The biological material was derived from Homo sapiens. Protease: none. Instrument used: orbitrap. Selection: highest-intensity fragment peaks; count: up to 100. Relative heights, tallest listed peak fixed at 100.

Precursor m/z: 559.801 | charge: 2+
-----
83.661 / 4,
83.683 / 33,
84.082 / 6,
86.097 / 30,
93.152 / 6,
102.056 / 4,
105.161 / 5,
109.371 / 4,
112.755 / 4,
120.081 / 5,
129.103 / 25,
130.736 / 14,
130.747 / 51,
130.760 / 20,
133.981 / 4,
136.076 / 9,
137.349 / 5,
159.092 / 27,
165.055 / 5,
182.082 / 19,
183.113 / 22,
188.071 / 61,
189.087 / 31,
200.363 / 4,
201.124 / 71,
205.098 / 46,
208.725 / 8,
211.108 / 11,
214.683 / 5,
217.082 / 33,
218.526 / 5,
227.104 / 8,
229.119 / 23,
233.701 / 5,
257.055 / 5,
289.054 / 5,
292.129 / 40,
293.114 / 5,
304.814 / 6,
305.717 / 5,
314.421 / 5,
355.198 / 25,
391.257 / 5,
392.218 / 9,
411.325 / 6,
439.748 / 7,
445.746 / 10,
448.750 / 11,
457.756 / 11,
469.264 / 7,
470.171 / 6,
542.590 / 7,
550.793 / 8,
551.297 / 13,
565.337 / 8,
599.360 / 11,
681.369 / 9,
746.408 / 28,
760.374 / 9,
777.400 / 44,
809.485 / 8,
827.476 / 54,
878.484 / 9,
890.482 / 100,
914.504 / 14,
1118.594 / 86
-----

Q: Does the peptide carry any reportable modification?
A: No, nothing to report.

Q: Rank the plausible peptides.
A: EVLNRSKSW (prob. 99%)

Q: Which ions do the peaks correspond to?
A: 84.082: imm. K-NH3, 86.097: imm. L/I, 102.056: a(1), 159.092: imm. W, 201.124: a(2), 205.098: y(1), 211.108: b(2)-H2O, 229.119: b(2), 292.129: y(2), 445.746: y(7)(2+), 448.750: b(8)-H2O(2+), 457.756: b(8)(2+), 550.793: parent-H2O(2+), 681.369: b(6)-H2O, 760.374: y(6)-NH3, 777.400: y(6), 827.476: b(7), 890.482: y(7), 914.504: b(8), 1118.594: parent